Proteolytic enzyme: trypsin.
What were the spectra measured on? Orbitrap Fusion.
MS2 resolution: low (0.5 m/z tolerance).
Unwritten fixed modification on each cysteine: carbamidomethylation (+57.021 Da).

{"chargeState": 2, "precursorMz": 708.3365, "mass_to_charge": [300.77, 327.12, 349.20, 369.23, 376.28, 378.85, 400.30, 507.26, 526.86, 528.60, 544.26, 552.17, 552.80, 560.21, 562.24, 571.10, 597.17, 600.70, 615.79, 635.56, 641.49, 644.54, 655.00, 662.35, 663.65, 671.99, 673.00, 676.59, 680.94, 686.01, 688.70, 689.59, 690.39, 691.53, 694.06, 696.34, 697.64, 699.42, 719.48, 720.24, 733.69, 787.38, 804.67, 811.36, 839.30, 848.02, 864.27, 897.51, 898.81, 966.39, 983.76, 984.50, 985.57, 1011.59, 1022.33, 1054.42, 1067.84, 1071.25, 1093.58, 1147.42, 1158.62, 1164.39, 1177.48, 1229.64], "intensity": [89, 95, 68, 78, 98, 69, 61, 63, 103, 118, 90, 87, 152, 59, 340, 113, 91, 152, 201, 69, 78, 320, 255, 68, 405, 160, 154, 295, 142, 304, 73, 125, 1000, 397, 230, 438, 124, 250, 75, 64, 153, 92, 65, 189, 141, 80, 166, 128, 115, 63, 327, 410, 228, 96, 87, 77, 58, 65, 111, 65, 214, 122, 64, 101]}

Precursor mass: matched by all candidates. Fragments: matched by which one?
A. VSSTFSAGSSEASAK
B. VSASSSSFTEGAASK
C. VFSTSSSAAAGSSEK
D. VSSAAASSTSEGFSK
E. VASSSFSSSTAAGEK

Candidate B, VSASSSSFTEGAASK. Series b and y, matched ions: 2 for A, 9 for B, 4 for C, 2 for D and 4 for E.

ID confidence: high
Annotation: y4 (376.28); y6 (562.24); y7 (663.65); y9 (897.51); y10 (984.50); y12 (1158.62); y13 (1229.64); b10 (983.76); y6-H2O (544.26); y11-NH3 (1054.42); b4-H2O (327.12); b12-H2O (1093.58); parent-H2O^2 (699.42); y10 isotope (985.57)